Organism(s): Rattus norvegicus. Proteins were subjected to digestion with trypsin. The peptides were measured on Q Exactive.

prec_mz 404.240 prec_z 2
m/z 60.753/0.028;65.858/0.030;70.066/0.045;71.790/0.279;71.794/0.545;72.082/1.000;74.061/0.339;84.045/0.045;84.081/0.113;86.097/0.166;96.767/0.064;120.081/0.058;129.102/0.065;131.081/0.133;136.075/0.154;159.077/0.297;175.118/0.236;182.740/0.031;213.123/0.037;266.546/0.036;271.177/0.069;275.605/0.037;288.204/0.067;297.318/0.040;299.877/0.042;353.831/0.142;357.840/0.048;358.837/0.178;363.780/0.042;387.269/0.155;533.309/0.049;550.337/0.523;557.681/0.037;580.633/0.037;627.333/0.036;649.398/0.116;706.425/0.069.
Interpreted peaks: 175.118 y1 +R | 288.204 y2 +L | 387.269 y3 +V | 550.337 y4 +Y | 649.398 y5 +V | 706.425 y6 +G | 159.077 b2 +TG | 271.177 y2-17 | 533.309 y4-17 | 74.061 a1 | 131.081 a2 | 72.082 immonium V | 86.097 immonium L/I | 136.075 immonium Y
Putative peptide: TGVYVLR (99%)
PTMs: none; Elemental formula: C37H62N10O10; Matched intensity: 63%; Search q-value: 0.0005; Order not fixed by the main ion series: none